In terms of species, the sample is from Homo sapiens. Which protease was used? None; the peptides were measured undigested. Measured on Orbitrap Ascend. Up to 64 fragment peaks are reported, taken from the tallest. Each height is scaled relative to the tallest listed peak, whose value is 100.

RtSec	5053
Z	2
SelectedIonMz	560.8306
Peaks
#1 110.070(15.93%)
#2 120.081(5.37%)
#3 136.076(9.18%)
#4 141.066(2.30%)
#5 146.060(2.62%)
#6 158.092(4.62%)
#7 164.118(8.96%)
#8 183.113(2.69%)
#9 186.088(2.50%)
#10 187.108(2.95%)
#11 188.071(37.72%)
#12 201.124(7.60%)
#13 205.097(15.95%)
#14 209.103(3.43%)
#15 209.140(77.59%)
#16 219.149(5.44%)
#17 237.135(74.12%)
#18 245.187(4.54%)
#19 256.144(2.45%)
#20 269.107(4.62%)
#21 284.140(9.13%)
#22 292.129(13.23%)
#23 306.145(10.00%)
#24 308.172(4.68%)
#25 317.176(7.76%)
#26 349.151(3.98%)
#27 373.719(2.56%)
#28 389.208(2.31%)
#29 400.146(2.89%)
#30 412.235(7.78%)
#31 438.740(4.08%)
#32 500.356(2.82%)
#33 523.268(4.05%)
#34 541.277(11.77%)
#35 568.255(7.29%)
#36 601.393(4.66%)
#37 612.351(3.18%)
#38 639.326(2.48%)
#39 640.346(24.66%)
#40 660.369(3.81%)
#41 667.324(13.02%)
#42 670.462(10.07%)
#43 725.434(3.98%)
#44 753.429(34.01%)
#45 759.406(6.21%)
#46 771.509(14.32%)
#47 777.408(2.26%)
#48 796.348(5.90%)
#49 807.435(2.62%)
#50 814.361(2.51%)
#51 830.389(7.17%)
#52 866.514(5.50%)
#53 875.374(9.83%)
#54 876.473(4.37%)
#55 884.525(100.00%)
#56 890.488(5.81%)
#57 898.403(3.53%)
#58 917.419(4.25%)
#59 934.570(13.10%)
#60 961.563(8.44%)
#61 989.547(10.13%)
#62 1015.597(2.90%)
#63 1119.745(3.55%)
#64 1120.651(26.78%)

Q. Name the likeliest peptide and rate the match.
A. HVPWKEVLL
Conf.: 99%

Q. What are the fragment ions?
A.
ion	m/z
imm(H)	110.070
a2	209.140
b2	237.135
y2	245.187
int. PW-CO	256.144
int. PW	284.140
b6++	389.208
int. PWK	412.235
b7++	438.740
int. PWKE	541.277
y5	601.393
int. PWKEV	640.346
int. PWKEVL	753.429
b6	777.408
y7-H2O	866.514
b7	876.473
y7	884.525
parent	1120.651
Apparently also in the isolation window: AHVMEVYSW (2+), giving y1 205.097, b2 209.103, y2 292.129, b3 308.172, b5 568.255, b6 667.324, b7 830.389, b8 917.419